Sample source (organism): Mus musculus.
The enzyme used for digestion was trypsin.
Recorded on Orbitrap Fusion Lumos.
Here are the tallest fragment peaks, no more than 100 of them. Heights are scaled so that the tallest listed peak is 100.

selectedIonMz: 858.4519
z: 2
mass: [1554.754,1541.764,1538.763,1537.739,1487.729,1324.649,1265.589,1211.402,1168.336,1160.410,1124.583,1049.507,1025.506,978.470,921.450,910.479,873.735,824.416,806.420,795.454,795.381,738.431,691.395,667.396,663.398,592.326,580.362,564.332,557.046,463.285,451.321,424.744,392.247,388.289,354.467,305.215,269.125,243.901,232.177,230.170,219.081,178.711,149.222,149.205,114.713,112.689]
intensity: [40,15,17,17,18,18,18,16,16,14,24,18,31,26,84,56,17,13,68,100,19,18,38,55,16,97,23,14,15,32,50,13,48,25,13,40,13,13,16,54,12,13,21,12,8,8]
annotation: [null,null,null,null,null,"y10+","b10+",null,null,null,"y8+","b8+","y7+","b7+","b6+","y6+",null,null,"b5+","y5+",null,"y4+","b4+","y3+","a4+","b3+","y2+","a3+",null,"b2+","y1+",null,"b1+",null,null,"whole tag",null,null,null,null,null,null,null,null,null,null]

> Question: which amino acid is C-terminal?
Residue: lysine (K).

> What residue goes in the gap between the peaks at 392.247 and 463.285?
The separation is 71.038, consistent with alanine (A) at residue mass 71.037.

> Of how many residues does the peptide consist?
Length: 11 residues.

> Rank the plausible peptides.
[+304.2071]-SAEVDDGASEK[+304.2071]
Confidence in the match: 0.99
Could also be: nothing close

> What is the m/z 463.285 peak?
m/z 463.285: b2+, the first 2 residues (SA), charge 1+.

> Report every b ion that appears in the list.
b1, b2, b3, b4, b5, b6, b7, b8 and b10.

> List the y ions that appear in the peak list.
y1, y2, y3, y4, y5, y6, y7, y8 and y10.